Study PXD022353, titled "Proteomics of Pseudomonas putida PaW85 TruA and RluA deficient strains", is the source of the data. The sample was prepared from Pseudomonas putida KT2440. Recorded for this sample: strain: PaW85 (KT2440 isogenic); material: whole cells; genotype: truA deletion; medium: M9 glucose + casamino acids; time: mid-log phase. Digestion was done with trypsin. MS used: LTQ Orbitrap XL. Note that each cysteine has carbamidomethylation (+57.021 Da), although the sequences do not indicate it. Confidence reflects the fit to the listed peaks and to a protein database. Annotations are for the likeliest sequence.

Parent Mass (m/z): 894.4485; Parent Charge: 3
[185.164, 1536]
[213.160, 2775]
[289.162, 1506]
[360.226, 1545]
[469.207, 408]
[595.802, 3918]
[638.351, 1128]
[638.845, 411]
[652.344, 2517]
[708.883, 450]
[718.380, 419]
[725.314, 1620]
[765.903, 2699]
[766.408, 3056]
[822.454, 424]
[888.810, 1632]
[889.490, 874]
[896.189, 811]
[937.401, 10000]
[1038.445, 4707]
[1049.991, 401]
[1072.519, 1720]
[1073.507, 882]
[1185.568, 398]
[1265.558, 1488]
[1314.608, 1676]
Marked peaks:
- y3, 289.16
- y7, 725.31
- y9, 937.40
- y9 2+, 469.21
- y10, 1038.45
- b2, 213.16
- b7, 766.41
- b11 2+, 595.80
- b12 2+, 652.34
- b13 2+, 708.88
- b14 2+, 765.90
- b15 2+, 822.45
- a2, 185.16
Candidate: VLDLSHTHVMGILNITPDSFSDGGR
Confidence: 90%
Next best: none found
Monoisotopic mass: 2680.3279 Da
Backbone bonds with an ion: 10 of 24
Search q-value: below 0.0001
Measured neutral mass: 2680.324 Da